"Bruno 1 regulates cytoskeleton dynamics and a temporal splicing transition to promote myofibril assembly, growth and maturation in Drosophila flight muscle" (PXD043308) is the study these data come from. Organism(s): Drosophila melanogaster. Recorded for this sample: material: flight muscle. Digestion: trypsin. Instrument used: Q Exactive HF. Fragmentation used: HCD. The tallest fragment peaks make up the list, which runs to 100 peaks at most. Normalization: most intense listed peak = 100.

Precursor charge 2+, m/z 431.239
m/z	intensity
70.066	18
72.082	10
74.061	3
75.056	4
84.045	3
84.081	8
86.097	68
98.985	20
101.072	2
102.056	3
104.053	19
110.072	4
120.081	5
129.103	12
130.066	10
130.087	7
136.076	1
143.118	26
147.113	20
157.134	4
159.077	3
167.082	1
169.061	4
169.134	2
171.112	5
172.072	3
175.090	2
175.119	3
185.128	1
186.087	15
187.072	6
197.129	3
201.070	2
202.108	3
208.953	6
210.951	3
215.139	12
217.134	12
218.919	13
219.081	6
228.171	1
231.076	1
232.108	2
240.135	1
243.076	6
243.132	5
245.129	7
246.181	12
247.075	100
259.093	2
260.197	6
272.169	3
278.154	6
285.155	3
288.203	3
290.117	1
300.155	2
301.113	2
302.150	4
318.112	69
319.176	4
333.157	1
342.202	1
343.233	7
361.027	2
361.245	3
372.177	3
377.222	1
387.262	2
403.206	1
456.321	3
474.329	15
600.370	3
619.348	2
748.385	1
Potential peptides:
  LEELVMK: 0.90
Modifications: none
Calculated mass: 860.4677 Da
Matched intensity: 29%
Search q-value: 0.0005
Protein's organism: Drosophila melanogaster
Residues whose order the peaks leave open: none
Peak identities: 72.082 = immonium V | 84.045 = immonium E-H2O | 84.081 = immonium K-NH3 | 86.097 = immonium L/I | 102.056 = immonium E | 104.053 = immonium M | 129.103 = y1-H2O | 130.087 = y1-NH3 | 147.113 = y1 | 215.139 = a2 | 243.132 = b2 | 278.154 = y2 | 342.202 = ELV internal | 372.177 = b3 | 377.222 = y3 | 619.348 = y5 | 748.385 = y6